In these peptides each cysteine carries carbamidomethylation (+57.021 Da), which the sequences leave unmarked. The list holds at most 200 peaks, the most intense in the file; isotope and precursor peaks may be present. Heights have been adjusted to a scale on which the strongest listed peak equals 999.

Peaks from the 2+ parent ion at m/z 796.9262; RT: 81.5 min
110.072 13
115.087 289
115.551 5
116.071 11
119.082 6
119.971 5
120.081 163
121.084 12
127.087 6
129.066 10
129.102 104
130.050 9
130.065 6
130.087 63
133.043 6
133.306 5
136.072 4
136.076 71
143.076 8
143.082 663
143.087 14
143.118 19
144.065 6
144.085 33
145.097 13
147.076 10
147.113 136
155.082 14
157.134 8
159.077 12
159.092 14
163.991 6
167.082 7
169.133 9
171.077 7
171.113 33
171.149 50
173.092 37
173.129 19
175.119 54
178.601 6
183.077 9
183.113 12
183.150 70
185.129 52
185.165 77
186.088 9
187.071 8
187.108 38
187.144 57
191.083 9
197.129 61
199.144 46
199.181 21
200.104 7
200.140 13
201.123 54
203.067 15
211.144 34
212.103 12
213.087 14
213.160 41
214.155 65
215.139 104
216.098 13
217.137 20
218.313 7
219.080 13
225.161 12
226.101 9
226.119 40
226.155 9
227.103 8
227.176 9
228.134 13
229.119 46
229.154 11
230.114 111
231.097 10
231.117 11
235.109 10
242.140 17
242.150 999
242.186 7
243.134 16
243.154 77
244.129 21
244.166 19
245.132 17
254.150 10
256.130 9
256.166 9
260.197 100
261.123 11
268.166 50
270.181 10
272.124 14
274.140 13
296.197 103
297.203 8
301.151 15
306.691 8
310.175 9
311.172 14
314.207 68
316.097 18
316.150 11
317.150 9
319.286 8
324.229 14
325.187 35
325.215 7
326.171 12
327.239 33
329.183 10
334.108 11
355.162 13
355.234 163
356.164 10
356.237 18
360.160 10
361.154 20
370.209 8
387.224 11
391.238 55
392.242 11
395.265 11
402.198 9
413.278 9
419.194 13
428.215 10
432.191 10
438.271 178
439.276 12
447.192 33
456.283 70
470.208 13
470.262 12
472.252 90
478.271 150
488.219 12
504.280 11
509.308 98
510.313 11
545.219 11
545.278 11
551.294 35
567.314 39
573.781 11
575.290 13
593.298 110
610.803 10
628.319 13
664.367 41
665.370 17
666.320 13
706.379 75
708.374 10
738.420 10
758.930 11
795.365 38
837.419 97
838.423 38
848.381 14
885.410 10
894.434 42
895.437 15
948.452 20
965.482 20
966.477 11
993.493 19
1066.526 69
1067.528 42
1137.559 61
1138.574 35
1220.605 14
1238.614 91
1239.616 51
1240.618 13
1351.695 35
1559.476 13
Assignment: [+43.0058]-VVITATQMLDSMIK (confidence 90%)
PTMs: carbamylation on the N-terminus | Formula: C68H121N17O22S2 | Cleavages seen: 13 of 13 | Protein match: Pyruvate kinase (pykF, A0A289G957) | Residues: 273-286 | Taxon: Vibrio anguillarum | Residues the ladder does not order: none
Ion assignments:
- a1, 115.087
- y1-H2O, 129.102
- y1-NH3, 130.087
- b1, 143.082
- TA-CO internal, 145.097
- y1, 147.113
- TA-H2O internal, 155.082
- TA internal, 173.092
- VI-CO internal, 185.165
- IT-CO internal, 187.144
- SM-CO internal, 191.083
- IT-H2O internal, 197.129
- LD-CO internal, 201.123
- DS internal, 203.067
- TQ-H2O internal, 212.103
- VI internal, 213.160
- a2, 214.155
- IT internal, 215.139
- ML-CO internal, 217.137
- SM internal, 219.080
- LD internal, 229.119
- TQ internal, 230.114
- TQ internal iso1, 231.117
- b2, 242.150
- y2-H2O, 242.186
- b2 iso1, 243.154
- ML internal, 245.132
- TAT-H2O internal, 256.130
- y2, 260.197
- TAT internal, 274.140
- VIT-H2O internal, 296.197
- VIT-H2O internal iso1, 297.203
- ATQ internal, 301.151
- VIT internal, 314.207
- DSM-H2O internal, 316.097
- LDS internal, 316.150
- a3, 327.239
- DSM internal, 334.108
- b3, 355.234
- b3 iso1, 356.237
- MLD internal, 360.160
- TQM internal, 361.154
- ITAT internal, 387.224
- y3, 391.238
- y3 iso1, 392.242
- TATQ internal, 402.198
- ATQM internal, 432.191
- b4-H2O, 438.271
- b4-H2O iso1, 439.276
- MLDS internal, 447.192
- b4, 456.283
- y4, 478.271
- QMLD internal, 488.219
- b5-H2O, 509.308
- b5-H2O iso1, 510.313
- y5-H2O, 575.290
- y5, 593.298
- y11-H2O(2+), 610.803
- y6, 706.379
- b7-H2O, 738.420
- y7, 837.419
- y7 iso1, 838.423
- y8-NH3, 948.452
- y8, 965.482
- y9, 1066.526
- y9 iso1, 1067.528
- y10, 1137.559
- y11-H2O, 1220.605
- y11, 1238.614
- y11 iso1, 1239.616
- y11 iso2, 1240.618
- y12, 1351.695

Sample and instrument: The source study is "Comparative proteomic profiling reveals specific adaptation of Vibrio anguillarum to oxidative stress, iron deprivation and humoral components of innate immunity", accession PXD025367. The specimen is from Vibrio anguillarum. Cultures in LB with 2% salt (LBs20) at 25°C harvested at several OD600 values or grown in M9va with salmon serum; pellet and secretome separated, bead homogenization, TCA precipitation, trypsin digestion, nanoLC-MS/MS on Ultimate 3000 with Q Exactive. enzyme=trypsin. Tandem mass spectra were obtained on Q Exactive by means of HCD fragmentation.